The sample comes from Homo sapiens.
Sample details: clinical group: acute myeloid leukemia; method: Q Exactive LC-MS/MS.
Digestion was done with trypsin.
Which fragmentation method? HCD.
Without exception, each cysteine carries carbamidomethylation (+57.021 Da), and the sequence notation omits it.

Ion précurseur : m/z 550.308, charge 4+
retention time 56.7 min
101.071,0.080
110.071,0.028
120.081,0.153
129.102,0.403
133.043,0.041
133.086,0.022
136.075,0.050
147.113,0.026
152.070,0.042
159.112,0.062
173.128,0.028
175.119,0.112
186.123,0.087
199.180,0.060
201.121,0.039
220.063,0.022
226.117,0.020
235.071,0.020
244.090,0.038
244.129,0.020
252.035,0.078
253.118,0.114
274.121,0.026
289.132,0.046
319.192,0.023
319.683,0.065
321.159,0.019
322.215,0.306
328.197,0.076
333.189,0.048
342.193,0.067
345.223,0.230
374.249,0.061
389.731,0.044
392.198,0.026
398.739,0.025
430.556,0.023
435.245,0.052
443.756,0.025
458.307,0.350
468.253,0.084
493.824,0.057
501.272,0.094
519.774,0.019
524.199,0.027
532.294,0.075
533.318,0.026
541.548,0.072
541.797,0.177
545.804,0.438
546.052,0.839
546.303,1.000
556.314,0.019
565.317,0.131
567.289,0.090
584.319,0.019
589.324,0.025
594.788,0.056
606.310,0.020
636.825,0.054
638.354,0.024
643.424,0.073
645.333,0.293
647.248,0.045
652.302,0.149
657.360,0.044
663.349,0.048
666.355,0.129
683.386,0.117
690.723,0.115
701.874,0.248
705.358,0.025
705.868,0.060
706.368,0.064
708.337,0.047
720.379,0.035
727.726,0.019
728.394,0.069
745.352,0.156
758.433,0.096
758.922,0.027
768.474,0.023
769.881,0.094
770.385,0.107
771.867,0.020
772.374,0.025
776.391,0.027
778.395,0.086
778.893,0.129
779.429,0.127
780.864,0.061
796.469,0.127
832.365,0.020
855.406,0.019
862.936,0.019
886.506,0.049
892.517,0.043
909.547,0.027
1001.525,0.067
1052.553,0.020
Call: QGIREVILCKDQDGKIGLR [very high, 99%]
PTMs: only the fixed ones; Molecular formula: C93H164N30O29S; Theoretical neutral mass: 2197.2001 Da; Share of listed intensity explained: 68%; Protein match: Syntenin-1 (SDCBP, O00560); Position in protein: 110-128; Measured neutral mass: 2197.203 Da; Order not shown by the fragments: G2-E5, Q12-D13, G14-K15, G17-L18
Fragment matches: 101.071 -> a1, 133.043 -> immonium C(cam), 175.119 -> y1, 186.123 -> GK internal, 244.090 -> DQ internal, 244.129 -> KD internal, 274.121 -> LC internal, 289.132 -> CK internal, 322.215 -> y6²⁺, 328.197 -> y3-NH3, 333.189 -> b6-H2O²⁺, 342.193 -> b6²⁺, 345.223 -> y3, 389.731 -> b7-H2O²⁺, 398.739 -> b7²⁺, 430.556 -> y11³⁺, 435.245 -> y8-NH3²⁺, 443.756 -> y8²⁺, 458.307 -> y4, 468.253 -> y12³⁺, 501.272 -> y9²⁺, 545.804 -> p-H2O⁴⁺, 546.052 -> p-NH3⁴⁺, 546.303 -> p-NH3⁴⁺ M+1, 556.314 -> y10-H2O²⁺, 565.317 -> y10²⁺, 567.289 -> b5-NH3, 584.319 -> b5, 636.825 -> y11-NH3²⁺, 643.424 -> y6, 645.333 -> y11²⁺, 666.355 -> b6-NH3, 683.386 -> b6, 690.723 -> y18³⁺, 701.874 -> y12²⁺, 768.474 -> a7, 769.881 -> b13-NH3²⁺, 770.385 -> b13-NH3²⁺ M+1, 778.395 -> b13²⁺, 778.893 -> b13²⁺ M+1, 779.429 -> b7-NH3, 796.469 -> b7, 886.506 -> y8, 892.517 -> b8-NH3, 909.547 -> b8, 1001.525 -> y9, 1052.553 -> b9-NH3